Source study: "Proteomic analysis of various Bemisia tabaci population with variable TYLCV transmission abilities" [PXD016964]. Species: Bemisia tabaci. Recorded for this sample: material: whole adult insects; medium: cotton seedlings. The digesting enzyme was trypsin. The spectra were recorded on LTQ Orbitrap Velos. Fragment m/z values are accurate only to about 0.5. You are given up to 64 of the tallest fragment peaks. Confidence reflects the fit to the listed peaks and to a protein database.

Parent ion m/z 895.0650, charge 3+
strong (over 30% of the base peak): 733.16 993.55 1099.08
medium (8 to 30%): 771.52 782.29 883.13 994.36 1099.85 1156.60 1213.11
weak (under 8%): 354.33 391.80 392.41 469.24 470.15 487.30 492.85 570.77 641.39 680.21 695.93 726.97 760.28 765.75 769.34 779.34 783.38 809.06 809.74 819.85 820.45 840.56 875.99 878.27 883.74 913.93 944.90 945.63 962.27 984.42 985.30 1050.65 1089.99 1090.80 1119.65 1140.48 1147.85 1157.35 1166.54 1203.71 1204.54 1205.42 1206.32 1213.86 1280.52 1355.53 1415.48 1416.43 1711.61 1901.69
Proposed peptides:
#1 EEIDPNPSYTFSYGVSDPHTGDQK: almost certain
Modifications: none; Elemental formula: C117H167N29O44; Precursor error: +0.4 ppm; Share of listed intensity explained: 73%; Bond coverage: 10 of 23; Protein match: Cuticle protein (BEMITA_LOCUS4223, A0A9P0G4C0); Protein positions: 114-137; Organism: Bemisia tabaci; Precursor neutral mass: 2682.173 Da; Termini: one end was not made by the enzyme
Interpreted peaks:
782.29 y7+
391.80 y7++
984.42 y9+
695.93 y13++
769.34 y14++
819.85 y15++
993.55 y18++
1050.65 y19++
1099.08 y20++
733.16 y20+++
1156.60 y21++
771.52 y21+++
1213.11 y22++
809.06 y22+++
760.28 y14-H2O++
1089.99 y20-H2O++
354.33 b3-H2O+
469.24 b4-H2O+
470.15 b4-H2O+ M+1
783.38 y7+ M+1
985.30 y9+ M+1